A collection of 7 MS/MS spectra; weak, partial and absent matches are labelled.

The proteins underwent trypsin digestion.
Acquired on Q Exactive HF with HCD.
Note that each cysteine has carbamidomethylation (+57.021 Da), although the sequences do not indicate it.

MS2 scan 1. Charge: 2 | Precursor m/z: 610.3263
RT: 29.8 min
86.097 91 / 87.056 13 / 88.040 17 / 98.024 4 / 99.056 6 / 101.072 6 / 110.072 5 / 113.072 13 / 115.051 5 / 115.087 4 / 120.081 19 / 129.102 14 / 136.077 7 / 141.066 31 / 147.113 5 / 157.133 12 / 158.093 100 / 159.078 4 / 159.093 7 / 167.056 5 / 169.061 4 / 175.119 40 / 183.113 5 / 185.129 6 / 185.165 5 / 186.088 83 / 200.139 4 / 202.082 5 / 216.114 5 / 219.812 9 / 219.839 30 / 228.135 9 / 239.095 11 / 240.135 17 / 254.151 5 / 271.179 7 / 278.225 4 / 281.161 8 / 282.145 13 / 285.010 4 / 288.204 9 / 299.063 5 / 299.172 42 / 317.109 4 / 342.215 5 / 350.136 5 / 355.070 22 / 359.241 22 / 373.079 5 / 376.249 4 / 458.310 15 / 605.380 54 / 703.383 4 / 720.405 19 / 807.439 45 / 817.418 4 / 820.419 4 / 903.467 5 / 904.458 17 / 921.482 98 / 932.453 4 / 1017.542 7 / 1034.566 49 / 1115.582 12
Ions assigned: 86.097 [immonium L/I] | 87.056 [immonium N] | 141.066 [int TG-H2O] | 158.093 [a2] | 159.078 [int TG] | 169.061 [b2-NH3] | 175.119 [y1] | 186.088 [b2] | 200.139 [int NL-CO] | 228.135 [int NL] | 271.179 [a3] | 281.161 [b3-H2O] | 282.145 [b3-NH3] | 288.204 [y2] | 299.172 [b3] | 903.467 [y8-H2O] | 904.458 [y8-NH3] | 921.482 [y8] | 932.453 [b9] | 1017.542 [y9-NH3] | 1034.566 [y9]
Plausible peptides:
1. ANLTCTLTGLR (confidence 95%)
Modified residues: only the fixed ones | Molecular formula: C50H90N16O17S | Precursor error: -0.8 ppm | Neutral mass: 1218.638 Da | Order taken from the database: A1-N2, T4-G9

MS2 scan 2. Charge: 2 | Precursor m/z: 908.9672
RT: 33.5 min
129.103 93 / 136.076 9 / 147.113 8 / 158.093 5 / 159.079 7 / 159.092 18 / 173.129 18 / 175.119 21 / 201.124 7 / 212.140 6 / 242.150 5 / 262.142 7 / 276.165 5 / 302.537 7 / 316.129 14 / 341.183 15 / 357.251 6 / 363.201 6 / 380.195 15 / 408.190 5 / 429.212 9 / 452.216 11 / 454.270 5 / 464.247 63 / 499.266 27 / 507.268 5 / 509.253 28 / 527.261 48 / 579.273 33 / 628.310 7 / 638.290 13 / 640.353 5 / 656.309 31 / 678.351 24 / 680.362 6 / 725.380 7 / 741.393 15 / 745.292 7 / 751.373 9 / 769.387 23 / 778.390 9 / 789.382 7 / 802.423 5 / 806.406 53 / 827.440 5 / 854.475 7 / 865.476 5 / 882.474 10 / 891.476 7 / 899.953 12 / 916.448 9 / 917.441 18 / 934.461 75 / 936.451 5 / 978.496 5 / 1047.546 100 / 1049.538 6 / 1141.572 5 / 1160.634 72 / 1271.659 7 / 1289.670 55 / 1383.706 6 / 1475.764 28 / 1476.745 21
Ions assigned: 158.093 [y1-NH3] | 173.129 [int SL-CO] | 175.119 [y1] | 201.124 [int SL] | 242.150 [int IQ] | 507.268 [int IQQH] | 628.310 [a6] | 638.290 [b6-H2O] | 656.309 [b6] | 678.351 [y5] | 741.393 [a7] | 751.373 [b7-H2O] | 769.387 [b7] | 789.382 [y6-NH3] | 806.406 [y6] | 854.475 [a8] | 882.474 [b8] | 899.953 [precursor-NH3^2] | 916.448 [y7-H2O] | 917.441 [y7-NH3] | 934.461 [y7] | 1047.546 [y8] | 1160.634 [y9]
Plausible peptides:
1. KESSHSLIQQHQTHR at M+1 (confidence 70%)
2. anything else (confidence 30%)
Neutral mass: 1815.920 Da (M+1 peak)

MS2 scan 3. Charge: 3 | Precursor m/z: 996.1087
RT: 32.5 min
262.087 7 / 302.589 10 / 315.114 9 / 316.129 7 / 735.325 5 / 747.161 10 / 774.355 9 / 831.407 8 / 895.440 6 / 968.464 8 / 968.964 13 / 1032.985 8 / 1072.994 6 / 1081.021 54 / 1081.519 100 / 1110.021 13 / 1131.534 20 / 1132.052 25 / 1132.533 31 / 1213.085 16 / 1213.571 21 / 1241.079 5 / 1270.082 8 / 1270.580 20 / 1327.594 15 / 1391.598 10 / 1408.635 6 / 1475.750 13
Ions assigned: 262.087 [int TC] | 315.114 [b3-H2O] | 774.355 [y12^2] | 968.464 [y15^2] | 968.964 [y15^2 iso1] | 1032.985 [y16^2] | 1072.994 [y17-NH3^2] | 1081.519 [y17^2] | 1132.052 [y18^2] | 1213.571 [y19^2] | 1270.580 [y20^2] | 1327.594 [y21^2] | 1391.598 [y11]
Plausible peptides:
1. ATCNNYTPQ(+0.98)FQLRPSYSSCFPQYR (confidence 50%)
2. ATCNNYTPQFQ(+0.98)LRPSYSSCFPQYR (confidence 20%)
3. ATCNN(+0.98)YTPQFQLRPSYSSCFPQYR (confidence 15%)
4. anything else (confidence 15%)
Neutral mass: 2985.304 Da

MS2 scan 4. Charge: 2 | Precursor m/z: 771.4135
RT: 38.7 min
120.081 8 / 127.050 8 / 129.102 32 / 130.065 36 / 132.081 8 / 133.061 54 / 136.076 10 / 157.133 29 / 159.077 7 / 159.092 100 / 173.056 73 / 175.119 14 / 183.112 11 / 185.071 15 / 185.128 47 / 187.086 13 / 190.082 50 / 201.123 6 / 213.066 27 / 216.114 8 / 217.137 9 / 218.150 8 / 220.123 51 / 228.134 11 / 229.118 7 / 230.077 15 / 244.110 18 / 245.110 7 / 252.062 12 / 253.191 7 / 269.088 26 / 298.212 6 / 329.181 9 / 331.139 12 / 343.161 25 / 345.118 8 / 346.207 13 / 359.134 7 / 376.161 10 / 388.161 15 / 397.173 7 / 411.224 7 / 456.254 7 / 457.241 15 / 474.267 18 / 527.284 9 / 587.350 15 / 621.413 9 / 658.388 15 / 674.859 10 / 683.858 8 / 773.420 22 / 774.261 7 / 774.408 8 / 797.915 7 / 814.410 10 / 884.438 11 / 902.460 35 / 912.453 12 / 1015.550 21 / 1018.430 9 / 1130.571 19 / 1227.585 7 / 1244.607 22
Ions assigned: 129.102 [y1-H2O] | 201.123 [y2-NH3] | 218.150 [y2] | 228.134 [b2] | 329.181 [y3-NH3] | 346.207 [y3] | 456.254 [y4-H2O] | 457.241 [y4-NH3] | 474.267 [y4] | 587.350 [y5] | 658.388 [y6] | 884.438 [b8]
Plausible peptides:
1. AK(+27.99)LDELEGALQQAK (confidence 25%)
2. (+27.99)-AKLDELEGALQQAK (confidence 10%)
3. anything else (confidence 65%)
Neutral mass: 1540.812 Da

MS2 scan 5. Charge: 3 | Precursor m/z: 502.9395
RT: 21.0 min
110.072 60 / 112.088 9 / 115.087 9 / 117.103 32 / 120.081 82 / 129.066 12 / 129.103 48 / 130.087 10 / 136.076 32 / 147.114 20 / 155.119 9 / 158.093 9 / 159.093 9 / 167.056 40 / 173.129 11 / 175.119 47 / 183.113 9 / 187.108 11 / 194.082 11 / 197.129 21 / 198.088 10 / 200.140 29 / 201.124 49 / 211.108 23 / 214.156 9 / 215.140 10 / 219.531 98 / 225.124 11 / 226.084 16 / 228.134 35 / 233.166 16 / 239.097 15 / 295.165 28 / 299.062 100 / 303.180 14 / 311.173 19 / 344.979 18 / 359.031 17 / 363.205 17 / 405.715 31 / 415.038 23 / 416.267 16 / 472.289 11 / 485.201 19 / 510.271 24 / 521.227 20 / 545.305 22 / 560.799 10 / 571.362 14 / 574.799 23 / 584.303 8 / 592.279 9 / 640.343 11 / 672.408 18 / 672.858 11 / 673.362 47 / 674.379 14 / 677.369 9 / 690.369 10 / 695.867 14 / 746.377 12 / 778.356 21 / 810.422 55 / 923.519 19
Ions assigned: 110.072 [immonium H] | 112.088 [immonium R-NH3] | 158.093 [y1-NH3] | 175.119 [y1] | 200.140 [a2] | 211.108 [b2-NH3] | 228.134 [b2] | 303.180 [y2] | 405.715 [y6^2] | 416.267 [y3] | 545.305 [y4] | 574.799 [y9-H2O^2] | 584.303 [b5] | 640.343 [y10^2] | 673.362 [y5] | 695.867 [y11-NH3^2] | 810.422 [y6] | 923.519 [y7]
Plausible peptides:
1. VQIS(+27.99)QLHQEIQR (confidence 85%)
2. anything else (confidence 15%)
Modified residues: formylation on S4 | Molecular formula: C64H107N21O21 | Precursor error: +1.1 ppm | Neutral mass: 1505.797 Da | Order taken from the database: V1-Q2, I3-Q5

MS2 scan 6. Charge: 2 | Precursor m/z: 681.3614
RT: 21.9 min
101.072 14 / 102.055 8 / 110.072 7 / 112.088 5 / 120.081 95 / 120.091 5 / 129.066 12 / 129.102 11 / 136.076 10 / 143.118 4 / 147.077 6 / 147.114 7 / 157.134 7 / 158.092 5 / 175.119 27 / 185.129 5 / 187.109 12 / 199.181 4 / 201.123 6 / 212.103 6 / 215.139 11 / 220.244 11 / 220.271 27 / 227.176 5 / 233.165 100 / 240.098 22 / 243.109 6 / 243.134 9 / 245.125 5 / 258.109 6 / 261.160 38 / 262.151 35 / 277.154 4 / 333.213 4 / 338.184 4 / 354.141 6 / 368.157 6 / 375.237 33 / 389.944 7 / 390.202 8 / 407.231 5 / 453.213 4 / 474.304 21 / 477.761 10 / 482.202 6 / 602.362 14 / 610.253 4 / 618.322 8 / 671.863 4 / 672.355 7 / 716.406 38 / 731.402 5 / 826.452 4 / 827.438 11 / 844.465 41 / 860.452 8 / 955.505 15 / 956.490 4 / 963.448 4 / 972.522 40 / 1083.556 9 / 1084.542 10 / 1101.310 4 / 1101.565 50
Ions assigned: 101.072 [immonium Q] | 102.055 [immonium E] | 120.081 [immonium F] | 233.165 [a2] | 261.160 [b2] | 602.362 [y5] | 672.355 [precursor-H2O^2] | 716.406 [y6] | 826.452 [y7-H2O] | 827.438 [y7-NH3] | 844.465 [y7] | 955.505 [y8-H2O] | 956.490 [y8-NH3] | 1083.556 [y9-H2O] | 1084.542 [y9-NH3] | 1101.565 [y9]
Plausible peptides:
1. FLQEQNKTKPE (confidence 50%)
2. anything else (confidence 50%)
Neutral mass: 1360.708 Da

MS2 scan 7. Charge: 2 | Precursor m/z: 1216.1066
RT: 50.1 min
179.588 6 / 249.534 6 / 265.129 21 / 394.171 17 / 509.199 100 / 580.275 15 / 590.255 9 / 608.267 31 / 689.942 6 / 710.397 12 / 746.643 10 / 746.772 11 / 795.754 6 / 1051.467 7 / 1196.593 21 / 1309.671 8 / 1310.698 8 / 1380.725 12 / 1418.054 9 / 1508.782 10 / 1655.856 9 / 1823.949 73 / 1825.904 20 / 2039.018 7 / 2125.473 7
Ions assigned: 265.129 [b2] | 394.171 [b3] | 509.199 [b4] | 580.275 [a5] | 590.255 [b5-H2O] | 608.267 [b5] | 710.397 [y5] | 1196.593 [y10] | 1309.671 [y11] | 1380.725 [y12] | 1508.782 [y13] | 1655.856 [y14] | 1823.949 [y16]
Plausible peptides:
1. (+27.99)-HVEDVPAFQALGSLNDLQFFR (confidence 90%)
Modified residues: formylation on the N-terminus | Molecular formula: C111H163N29O33 | Precursor error: +0.8 ppm | Neutral mass: 2430.199 Da | Order taken from the database: H1-V2, P6-A7, G12-D16, L17-R21